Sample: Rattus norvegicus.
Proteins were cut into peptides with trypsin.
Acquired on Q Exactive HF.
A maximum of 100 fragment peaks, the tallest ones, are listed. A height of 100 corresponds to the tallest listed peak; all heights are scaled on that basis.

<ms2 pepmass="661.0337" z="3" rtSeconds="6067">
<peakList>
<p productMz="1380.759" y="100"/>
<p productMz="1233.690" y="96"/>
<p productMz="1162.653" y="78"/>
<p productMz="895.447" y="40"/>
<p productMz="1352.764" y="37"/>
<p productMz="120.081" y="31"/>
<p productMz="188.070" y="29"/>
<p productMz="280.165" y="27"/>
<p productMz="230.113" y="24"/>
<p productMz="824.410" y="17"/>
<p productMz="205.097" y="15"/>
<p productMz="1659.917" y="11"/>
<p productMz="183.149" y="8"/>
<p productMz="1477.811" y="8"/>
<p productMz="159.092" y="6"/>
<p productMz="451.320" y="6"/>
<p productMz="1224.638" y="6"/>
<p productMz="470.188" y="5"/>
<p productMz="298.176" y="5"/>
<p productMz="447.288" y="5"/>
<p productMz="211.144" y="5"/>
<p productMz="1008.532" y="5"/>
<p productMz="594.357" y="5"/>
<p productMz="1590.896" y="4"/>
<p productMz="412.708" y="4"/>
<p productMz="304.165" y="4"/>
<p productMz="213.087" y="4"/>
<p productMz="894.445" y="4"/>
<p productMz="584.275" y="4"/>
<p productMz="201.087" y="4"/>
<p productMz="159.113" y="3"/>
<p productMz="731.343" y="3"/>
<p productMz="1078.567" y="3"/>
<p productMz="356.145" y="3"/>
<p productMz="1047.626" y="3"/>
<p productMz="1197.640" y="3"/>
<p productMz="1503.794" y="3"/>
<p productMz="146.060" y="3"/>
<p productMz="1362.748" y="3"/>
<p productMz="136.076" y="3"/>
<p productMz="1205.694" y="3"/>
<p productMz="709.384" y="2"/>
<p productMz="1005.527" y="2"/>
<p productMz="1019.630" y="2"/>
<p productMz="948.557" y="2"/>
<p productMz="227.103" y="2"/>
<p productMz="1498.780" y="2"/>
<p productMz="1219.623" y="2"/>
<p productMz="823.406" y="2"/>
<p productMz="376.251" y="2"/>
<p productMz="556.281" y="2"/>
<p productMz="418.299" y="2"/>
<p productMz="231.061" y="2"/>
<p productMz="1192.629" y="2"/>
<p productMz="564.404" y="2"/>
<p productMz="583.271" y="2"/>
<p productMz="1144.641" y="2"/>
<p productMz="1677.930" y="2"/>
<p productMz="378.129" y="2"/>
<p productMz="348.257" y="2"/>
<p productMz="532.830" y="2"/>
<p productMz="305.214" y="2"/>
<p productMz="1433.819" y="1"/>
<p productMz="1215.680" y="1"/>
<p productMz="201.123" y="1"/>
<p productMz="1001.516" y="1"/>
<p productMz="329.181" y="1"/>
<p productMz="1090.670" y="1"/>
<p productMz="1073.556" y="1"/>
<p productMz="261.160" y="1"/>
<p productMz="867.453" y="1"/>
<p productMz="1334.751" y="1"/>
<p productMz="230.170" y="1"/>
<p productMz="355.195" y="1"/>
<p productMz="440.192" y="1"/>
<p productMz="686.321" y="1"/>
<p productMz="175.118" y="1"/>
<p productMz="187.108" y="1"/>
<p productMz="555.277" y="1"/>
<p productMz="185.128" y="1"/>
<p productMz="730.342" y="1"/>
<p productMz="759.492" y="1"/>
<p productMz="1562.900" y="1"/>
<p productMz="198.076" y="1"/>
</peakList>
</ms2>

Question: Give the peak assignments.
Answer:
205.097 y1+ +W
304.165 y2+ +V
948.557 b6+
1047.626 b7+ +V
1162.653 b8+ +D
1233.690 b9+ +A
1380.759 b10+ +F
1477.811 b11+ +P
1590.896 b12+ +L
1677.930 b13+ +S
1144.641 b8-H2O+
1215.680 b9-H2O+
1362.748 b10-H2O+
1659.917 b13-H2O+
1019.630 a7+
1205.694 a9+
1352.764 a10+
1562.900 a12+
159.113 int. VS-CO
183.149 int. PL-CO
187.108 int. VS
201.123 int. LS
211.144 int. PL
280.165 int. PLS-H2O
298.176 int. PLS
120.081 imm F
159.092 imm W
305.214 whole tag

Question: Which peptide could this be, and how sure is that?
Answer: (+304.21)-GRPVSFVDAFPLSVW
Assignment confidence: confident, 99%

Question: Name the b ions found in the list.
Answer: b6, b7, b8, b9, b10, b11, b12 and b13.

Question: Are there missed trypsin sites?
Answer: Count: 0.

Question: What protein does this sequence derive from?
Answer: Similar to CG31653-PA, isoform CRA_a (Bltp3b, A6IFS5), residues 713 to 727.